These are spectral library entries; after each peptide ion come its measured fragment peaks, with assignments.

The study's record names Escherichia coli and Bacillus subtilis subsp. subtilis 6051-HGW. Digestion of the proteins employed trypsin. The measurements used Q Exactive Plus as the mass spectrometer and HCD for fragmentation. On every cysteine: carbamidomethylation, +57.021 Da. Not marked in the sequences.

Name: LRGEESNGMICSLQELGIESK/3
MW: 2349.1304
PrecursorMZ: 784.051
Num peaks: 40
172.413 5
196.004 6
216.135 6 y2-H2O
234.146 38 y2
248.070 9 int CS
256.515 5
274.123 10 int IC
317.252 5
345.177 53 y3-H2O
363.187 37 y3
422.202 11 b8²⁺
441.211 11
449.725 21
473.726 6
476.272 11 y4
487.722 8 b9²⁺
504.309 5
533.294 68 y5
585.297 7 b5
624.281 9 b11²⁺
646.378 47 y6
751.036 6
757.407 9 y7-H2O
775.422 44 y7
796.477 5
843.391 78 b8
886.457 28 y8-NH3
903.480 41 y8
946.441 11 a9
957.735 9
974.433 100 b9
1016.572 22 y9
1059.532 26 a10
1065.553 9
1087.522 52 b10
1103.599 41 y10
1263.628 82 y11
1300.584 7
1334.588 10 b12
1376.701 12 y12
Certainty: confident, 99%

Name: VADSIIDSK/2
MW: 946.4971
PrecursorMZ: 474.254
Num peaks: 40
72.081 100 immonium V
74.061 37
84.045 7
84.081 6 immonium K-NH3
86.097 17 immonium L/I
96.774 5
113.035 6
120.081 5
129.066 13
129.102 12 y1-H2O
130.086 9 y1-NH3
143.118 36 a2
147.112 15 y1
171.076 7
171.113 22 b2
172.072 3
186.124 5
188.103 5
198.087 3
199.072 5
216.098 52
234.144 16 y2
246.181 6
270.145 9
282.144 3
286.140 3 b3
333.211 9
349.171 9 y3
355.161 6 b4-H2O
369.177 5
387.186 6 int ADSI
446.296 9
462.256 8 y4
468.242 3 b5-H2O
575.342 9 y5
632.361 27
662.369 8 y6
731.428 9
777.397 11 y7
848.432 3 y8
Certainty: confident, 99%

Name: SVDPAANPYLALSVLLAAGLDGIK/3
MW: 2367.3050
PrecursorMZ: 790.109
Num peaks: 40
187.108 25 b2
254.150 16
302.134 27 b3
317.218 34 y3
354.176 12 int PAAN
432.245 19 y4
490.764 11
514.757 9
540.298 12
541.261 27 b6
545.331 12 y5
548.277 13
550.276 14
597.810 13
602.351 84 y6
606.815 10
641.327 32
650.333 9
655.299 23 b7
673.388 82 y7
690.861 33
727.376 10
741.395 13
744.425 100 y8
756.413 8
798.414 10
842.402 8
857.509 80 y9
911.496 8
913.435 10
915.422 8 b9
970.592 59 y10
980.519 9
1028.503 14 b10
1069.665 13 y11
1095.544 8
1099.545 23 b11
1156.694 24 y12
1281.649 29 b13-H2O
1340.820 7 y14
Certainty: confident, 99%

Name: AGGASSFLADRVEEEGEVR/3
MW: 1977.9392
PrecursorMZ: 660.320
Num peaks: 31
141.065 10
146.541 4
147.266 4
157.133 4
175.119 8 y1
186.087 42 b3
229.130 17 a4
255.108 6
257.123 7 b4
274.187 25 y2
274.814 4
298.268 4
395.757 4
395.942 4
417.178 7
460.253 5 y4
502.266 4
551.780 20 y9²⁺
586.582 4
637.341 5
644.812 31 y11²⁺
701.353 42 y12²⁺
718.337 6 y6
774.891 41 y13²⁺
818.399 65 y14²⁺
853.423 5
861.919 100 y15²⁺
897.439 22 y16²⁺
925.958 16 y17²⁺
926.439 6
954.460 9 y18²⁺
Certainty: confident, 99%